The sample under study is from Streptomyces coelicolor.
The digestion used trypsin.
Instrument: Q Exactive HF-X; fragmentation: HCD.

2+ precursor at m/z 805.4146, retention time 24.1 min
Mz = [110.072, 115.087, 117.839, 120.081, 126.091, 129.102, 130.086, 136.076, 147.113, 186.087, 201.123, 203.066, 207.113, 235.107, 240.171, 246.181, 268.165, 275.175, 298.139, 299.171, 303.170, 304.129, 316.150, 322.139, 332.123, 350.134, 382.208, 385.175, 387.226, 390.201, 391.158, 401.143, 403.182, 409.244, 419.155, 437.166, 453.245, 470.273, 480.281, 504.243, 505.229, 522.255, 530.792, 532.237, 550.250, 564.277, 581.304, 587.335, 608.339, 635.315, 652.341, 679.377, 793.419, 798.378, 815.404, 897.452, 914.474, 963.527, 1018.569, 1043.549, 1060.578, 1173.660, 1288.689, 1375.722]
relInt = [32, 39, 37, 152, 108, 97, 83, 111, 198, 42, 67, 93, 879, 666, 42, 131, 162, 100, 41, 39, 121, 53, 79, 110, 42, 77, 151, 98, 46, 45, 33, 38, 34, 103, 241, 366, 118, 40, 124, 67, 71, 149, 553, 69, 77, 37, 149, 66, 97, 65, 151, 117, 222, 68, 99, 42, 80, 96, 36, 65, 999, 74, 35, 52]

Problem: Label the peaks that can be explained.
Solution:
| m/z | ion |
|---|---|
| 147.113 | y1 |
| 246.181 | y2 |
| 409.244 | y3 |
| 480.281 | y4 |
| 608.339 | y5 |
| 679.377 | y6 |
| 793.419 | y7 |
| 963.527 | y8 |
| 1060.578 | y9 |
| 530.792 | y9^2+ |
| 1173.660 | y10 |
| 587.335 | y10^2+ |
| 1288.689 | y11 |
| 1375.722 | y12 |
| 235.107 | b2 |
| 322.139 | b3 |
| 437.166 | b4 |
| 550.250 | b5 |
| 129.102 | y1-H2O |
| 130.086 | y1-NH3 |
| 1043.549 | y9-NH3 |
| 304.129 | b3-H2O |
| 419.155 | b4-H2O |
| 532.237 | b5-H2O |
| 207.113 | a2 |
| 522.255 | a5 |
| 186.087 | int. NA |
| 203.066 | int. SD |
| 240.171 | int. PK[+42.0106]-CO |
| 268.165 | int. PK[+42.0106] |
| 298.139 | int. SDL-H2O |
| 316.150 | int. SDL |
| 332.123 | int. FSD-H2O |
| 350.134 | int. FSD |
| 382.208 | int. PK[+42.0106]N |
| 453.245 | int. PK[+42.0106]NA |
| 581.304 | int. PK[+42.0106]NAQ |
| 652.341 | int. PK[+42.0106]NAQA |
| 120.081 | imm F |
| 126.091 | imm K(ac)-NH3 |
| 136.076 | imm Y |

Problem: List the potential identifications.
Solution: SFSDLPK[+42.0106]NAQAYVK [0.99]

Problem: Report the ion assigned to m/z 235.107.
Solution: m/z 235.107 is b2: the first 2 residues (SF), charge 1+.